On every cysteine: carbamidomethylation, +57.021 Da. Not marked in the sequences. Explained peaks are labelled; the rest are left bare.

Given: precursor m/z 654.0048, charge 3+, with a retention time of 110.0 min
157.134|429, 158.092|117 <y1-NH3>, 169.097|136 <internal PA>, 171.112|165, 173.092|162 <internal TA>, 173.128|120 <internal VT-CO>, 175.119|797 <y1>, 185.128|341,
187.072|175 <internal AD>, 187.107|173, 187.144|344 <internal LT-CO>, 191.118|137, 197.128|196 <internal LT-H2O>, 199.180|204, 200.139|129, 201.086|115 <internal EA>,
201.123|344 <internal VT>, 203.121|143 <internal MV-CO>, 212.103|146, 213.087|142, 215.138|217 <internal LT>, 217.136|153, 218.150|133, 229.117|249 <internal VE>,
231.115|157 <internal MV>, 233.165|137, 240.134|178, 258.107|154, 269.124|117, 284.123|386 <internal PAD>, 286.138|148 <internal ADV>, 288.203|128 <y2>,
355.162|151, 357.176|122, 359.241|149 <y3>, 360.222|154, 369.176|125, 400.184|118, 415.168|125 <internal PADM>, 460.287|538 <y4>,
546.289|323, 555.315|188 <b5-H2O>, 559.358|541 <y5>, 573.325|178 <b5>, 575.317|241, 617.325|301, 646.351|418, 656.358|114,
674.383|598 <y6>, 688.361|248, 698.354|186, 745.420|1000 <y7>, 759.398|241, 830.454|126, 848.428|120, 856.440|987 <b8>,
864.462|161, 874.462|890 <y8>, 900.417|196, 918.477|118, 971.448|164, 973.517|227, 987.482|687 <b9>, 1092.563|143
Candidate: KLTETPADMVEADVTALR (secure, 99%)
Modified residues: none
Intensity explained: 59%
Cleavages seen: 11 of 17
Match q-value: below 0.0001
From protein: Alkylhydroperoxidase AhpD family core domain protein (SPO1255, Q5LU05)
Location: 153-170
Organism: Ruegeria pomeroyi
Probably mixed in: ALGDVTVLAAGASAAAAGEAAAK (3+, m/z 652.68): b2 185.128, y2 218.150, b4 357.176, y4 360.222, y6 546.289, y7 617.325, b7 656.358, y8 688.361, y9 759.398

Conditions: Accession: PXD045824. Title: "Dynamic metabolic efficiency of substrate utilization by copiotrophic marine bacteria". The study covers Alteromonas macleodii and Ruegeria pomeroyi DSS-3. Protease used: trypsin. Acquisition instrument: Orbitrap Fusion.